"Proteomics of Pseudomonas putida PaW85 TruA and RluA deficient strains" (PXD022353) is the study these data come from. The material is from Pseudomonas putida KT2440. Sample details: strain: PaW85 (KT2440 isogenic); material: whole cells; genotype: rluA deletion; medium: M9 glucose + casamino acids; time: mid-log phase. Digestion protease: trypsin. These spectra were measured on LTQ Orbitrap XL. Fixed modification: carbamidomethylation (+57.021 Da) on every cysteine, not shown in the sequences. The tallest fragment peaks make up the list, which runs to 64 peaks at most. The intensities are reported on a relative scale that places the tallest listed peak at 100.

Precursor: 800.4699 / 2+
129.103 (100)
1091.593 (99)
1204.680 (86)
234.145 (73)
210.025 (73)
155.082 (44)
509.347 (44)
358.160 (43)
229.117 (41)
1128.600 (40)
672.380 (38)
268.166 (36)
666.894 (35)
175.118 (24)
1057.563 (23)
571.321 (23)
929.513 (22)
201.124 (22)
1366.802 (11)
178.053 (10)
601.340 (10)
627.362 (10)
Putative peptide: GPLKLSADKTELISK [high, 90%]
Bond coverage: 6 of 14
Peak assignments: y1-H2O (129.103) | b2 (155.082) | internal-LS (201.124) | y2 (234.145) | b3 (268.166) | b5 (509.347) | b12 2+ (627.362) | y12 2+ (666.894) | y10 (1091.593) | y11 (1204.680) | b13 (1366.802)
Another precursor seems to contribute: DLELAQEKAGQQLR/2 at m/z 799.93, with y1 (175.118) | b2 (229.117) | b3 (358.160) | y5 (601.340) | y6 (672.380) | y8 (929.513)